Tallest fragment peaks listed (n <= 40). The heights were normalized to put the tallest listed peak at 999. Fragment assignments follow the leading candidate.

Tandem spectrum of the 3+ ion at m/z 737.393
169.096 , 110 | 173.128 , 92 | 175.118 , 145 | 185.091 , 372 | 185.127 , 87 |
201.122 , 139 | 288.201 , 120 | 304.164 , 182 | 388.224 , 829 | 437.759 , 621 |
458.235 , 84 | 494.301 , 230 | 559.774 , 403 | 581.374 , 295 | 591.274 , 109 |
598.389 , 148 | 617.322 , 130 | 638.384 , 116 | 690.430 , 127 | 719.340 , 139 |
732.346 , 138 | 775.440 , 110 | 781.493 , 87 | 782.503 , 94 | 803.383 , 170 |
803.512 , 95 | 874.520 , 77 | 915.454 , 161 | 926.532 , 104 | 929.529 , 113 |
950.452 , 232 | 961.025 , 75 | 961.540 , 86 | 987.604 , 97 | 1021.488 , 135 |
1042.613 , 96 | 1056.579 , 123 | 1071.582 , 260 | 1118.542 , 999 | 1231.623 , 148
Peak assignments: 1118.54 -> y10 | 559.77 -> y10²⁺ | 950.45 -> y8 | 803.38 -> y7 | 1231.62 -> y11 | 175.12 -> y1 | 732.35 -> y6 | 1021.49 -> y9 | 617.32 -> y5 | 288.20 -> y2 | 961.03 -> y17²⁺
Assignment: [+57.0215]-TMLNLLHVLPAFADEAELR
Confidence: 65%
Next best: none of these 35%
Neutral mass: 2209.157 Da

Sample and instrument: The peptides come from proteins digested with trypsin. Instrument used: Q Exactive. Fragmentation used: HCD.